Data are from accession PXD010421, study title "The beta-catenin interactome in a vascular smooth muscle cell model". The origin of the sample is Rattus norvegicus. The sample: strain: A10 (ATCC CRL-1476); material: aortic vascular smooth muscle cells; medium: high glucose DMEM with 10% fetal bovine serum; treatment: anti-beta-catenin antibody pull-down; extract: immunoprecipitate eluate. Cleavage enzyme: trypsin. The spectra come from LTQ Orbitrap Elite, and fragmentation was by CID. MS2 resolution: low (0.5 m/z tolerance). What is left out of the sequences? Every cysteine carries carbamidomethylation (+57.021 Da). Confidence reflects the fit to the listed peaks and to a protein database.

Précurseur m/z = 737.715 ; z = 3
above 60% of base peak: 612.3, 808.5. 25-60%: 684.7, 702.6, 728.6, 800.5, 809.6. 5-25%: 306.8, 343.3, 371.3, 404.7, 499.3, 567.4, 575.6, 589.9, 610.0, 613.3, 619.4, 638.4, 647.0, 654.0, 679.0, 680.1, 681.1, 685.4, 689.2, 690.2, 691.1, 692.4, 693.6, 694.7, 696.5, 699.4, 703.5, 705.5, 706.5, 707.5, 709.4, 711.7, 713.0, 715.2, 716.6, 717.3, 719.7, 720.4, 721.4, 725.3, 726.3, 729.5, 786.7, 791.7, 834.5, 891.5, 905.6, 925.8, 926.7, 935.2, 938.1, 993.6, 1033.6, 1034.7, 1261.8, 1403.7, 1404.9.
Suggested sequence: AAPPPGQSQAQGQGQPVPTAPAR
Reliability: high, 99%
Chemical formula: C94H151N31O31 | Intensity explained: 54% | Cleavages seen: 11 of 22 | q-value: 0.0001 | Protein: SWI/SNF related, matrix associated, actin dependent regulator of chromatin, subfamily d, member 3 (Smarcd3, A0A8I5ZQQ2) | Position in protein: 72-94 | Organism: Rattus norvegicus | Observed mass: 2210.123 Da | Order taken from the database: A1-P4, P5-Q7, G12-Q13, P16-V17, P18-A20, P21-R23
Peaks accounted for:
343.3  y3
612.3  y6
306.8  y6^2
808.5  y8
993.6  y10
589.9  y12^2
654.0  y13^2
938.1  y19^2
619.4  b7
706.5  b8
834.5  b9
905.6  b10
1033.6  b11
610.0  b13^2
638.4  b14^2
1403.7  b15
702.6  b15^2
800.5  b17^2
935.2  b20^2
693.6  b15-H2O^2 or y7-H2O
613.3  y6 M+1
809.6  y8 M+1
1034.7  b11 M+1
1404.9  b15 M+1